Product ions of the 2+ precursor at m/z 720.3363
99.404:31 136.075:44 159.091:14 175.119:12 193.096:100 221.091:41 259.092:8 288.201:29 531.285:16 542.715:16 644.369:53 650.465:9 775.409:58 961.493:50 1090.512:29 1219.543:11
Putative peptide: GYEEWMLNEIR [high, 99%]
Molecular formula: C64H94N16O20S; Calculated mass: 1438.6551 Da; Matched intensity: 87%; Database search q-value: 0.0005; Neutral mass: 1438.658 Da; Residues the ladder does not order: G1-Y2, N8-E9
Peak annotations: 175.119 y1, 288.201 y2, 531.285 y4, 644.369 y5, 775.409 y6, 961.493 y7, 1090.512 y8, 221.091 b2, 193.096 a2, 259.092 internal-EE, 136.075 immonium Y, 159.091 immonium W

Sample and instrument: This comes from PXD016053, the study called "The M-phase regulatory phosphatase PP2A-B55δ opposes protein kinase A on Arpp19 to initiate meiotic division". Sample source (organism): Xenopus laevis. Proteolytic enzyme: trypsin. The mass spectrometer used for acquisition was Q Exactive Plus.